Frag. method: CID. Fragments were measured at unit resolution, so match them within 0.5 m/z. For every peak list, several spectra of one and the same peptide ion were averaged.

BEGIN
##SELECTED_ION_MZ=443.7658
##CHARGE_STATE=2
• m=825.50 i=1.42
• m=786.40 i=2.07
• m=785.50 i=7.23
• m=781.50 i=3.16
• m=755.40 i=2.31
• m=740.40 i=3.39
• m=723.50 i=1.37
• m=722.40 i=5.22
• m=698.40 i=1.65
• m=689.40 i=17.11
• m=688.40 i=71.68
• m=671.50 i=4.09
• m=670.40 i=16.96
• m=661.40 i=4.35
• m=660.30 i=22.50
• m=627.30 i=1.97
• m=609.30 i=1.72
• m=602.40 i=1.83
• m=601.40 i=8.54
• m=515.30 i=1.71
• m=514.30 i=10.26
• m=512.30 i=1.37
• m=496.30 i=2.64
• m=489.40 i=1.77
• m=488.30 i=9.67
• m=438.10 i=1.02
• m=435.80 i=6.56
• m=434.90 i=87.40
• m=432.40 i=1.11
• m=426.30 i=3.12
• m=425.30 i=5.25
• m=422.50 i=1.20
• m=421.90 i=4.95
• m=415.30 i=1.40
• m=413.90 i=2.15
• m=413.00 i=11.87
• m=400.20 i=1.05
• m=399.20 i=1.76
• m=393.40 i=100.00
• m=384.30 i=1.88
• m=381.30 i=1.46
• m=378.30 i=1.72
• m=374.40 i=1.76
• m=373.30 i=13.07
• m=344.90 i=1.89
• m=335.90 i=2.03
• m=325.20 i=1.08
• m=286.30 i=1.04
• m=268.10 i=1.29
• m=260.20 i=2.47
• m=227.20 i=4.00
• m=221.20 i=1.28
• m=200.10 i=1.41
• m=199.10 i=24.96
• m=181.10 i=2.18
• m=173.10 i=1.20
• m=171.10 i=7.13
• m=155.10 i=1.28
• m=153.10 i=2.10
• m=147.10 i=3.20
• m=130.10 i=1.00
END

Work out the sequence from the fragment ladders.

A precursor at m/z 443.7658 with charge 2+ means a neutral mass of 885.517 Da.

y series read C-terminus first; origin at water plus a proton (19.018):
y1 147.10: +128.08 = K/Q
y2 260.20: +113.10 = L/I
y3 373.30: +113.10 = L/I
y4 488.30: +115.00 = D
y5 601.40: +113.10 = L/I
y6 688.40: +87.00 = S
y7 785.50: +97.10 = P
What remains between the final y ion and the whole peptide (MH+)? 101.02 = T

Take a proton (1.007) as the start and read the b series from the N-terminus:
b2 199.10: +198.09 = a gap (could be P + T, or V + V, in either order)
b? 514.30: +315.20 = a gap (could be E + W, in either order)
b? 740.40: +226.10 = a gap (could be E + P, or L/I + L/I, in either order)
Spacing between the final b ion and MH+ minus water: 128.11 = K/Q

The peptide TPSLDILK is the match, with a theoretical mass of 885.517 Da. The mass differences alone cannot distinguish L from I or K from Q.

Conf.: 99%
Peak labels: y1 (147.10), a2 (171.10), b2-H2O (181.10), b2 (199.10), y2 (260.20), y3 (373.30), y3 isotope (374.40), y7 2+ (393.40), prec-H2O 2+ (434.90), y4 (488.30), y4 isotope (489.40), b5-H2O (496.30), b5 (514.30), b5 isotope (515.30), y5 (601.40), y5 isotope (602.40), y6-H2O (670.40), y6-H2O isotope (671.50), y6 (688.40), y6 isotope (689.40), b7-H2O (722.40), b7-H2O isotope (723.50), b7 (740.40), y7 (785.50), y7 isotope (786.40)